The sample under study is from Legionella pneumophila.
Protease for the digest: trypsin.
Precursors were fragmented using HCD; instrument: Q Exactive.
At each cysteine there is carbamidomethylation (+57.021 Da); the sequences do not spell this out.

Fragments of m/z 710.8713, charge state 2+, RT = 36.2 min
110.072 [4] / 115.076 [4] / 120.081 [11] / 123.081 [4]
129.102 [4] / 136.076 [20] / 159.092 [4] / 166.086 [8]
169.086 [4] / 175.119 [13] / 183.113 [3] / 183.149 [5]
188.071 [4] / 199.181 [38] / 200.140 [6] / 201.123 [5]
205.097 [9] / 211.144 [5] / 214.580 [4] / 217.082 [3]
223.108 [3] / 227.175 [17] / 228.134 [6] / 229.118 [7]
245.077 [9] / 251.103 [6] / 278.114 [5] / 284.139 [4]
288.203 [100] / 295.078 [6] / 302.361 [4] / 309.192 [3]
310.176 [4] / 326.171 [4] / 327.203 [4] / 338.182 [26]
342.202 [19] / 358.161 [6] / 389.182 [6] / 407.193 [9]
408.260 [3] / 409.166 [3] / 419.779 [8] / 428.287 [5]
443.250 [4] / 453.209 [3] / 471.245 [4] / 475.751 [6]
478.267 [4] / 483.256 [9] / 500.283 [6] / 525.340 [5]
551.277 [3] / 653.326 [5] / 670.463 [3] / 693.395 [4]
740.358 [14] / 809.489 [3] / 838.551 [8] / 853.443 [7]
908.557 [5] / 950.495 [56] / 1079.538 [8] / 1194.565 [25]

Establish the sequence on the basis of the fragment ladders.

The 2+ precursor ion, m/z 710.8713, has neutral mass 1419.728 Da.

y ladder as read from the C-terminus, with water plus a proton (19.018) as the base:
y1 175.119: +156.101 = R
y2 338.182: +163.063 = Y
y3 453.209: +115.027 = D
y5 653.326: +200.117 = possibly L/I + S, or T + V (order not shown)
y6 740.358: +87.032 = S
y7 853.443: +113.085 = L/I
y8 950.495: +97.052 = P
y9 1079.538: +129.043 = E
y10 1194.565: +115.027 = D
Final y -> MH+: 226.17 = tentatively L/I + L/I

Starting from a proton (1.007), the b series reads from the N-terminus:
b2 227.175: +226.168 = tentatively L/I + L/I
b3 342.202: +115.027 = D
b4 471.245: +129.043 = E

From these steps alone: [gap 226.168]DEPLS[gap 200.117]DYR. Leu and Ile weigh the same, so both are written L.

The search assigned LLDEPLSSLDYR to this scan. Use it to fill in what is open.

Gap 226.168 -> LL (226.168)
Gap 200.117 -> SL (200.116)
Whole peptide: calculated 1419.725 Da, measured 1419.728.

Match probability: 99%
Peak annotations:
immonium Y	136.08
y1	175.12
int LS-H2O	183.11
int PL-CO	183.15
a2	199.18
int LS	201.12
int PL	211.14
int DE-CO	217.08
b2	227.18
int LD	229.12
int DE	245.08
y2	338.18
b3	342.20
int LDE	358.16
a4	443.25
y3	453.21
b4	471.25
y8^2+	475.75
y5	653.33
y6	740.36
y7	853.44
y8	950.50
y9	1079.54
y10	1194.57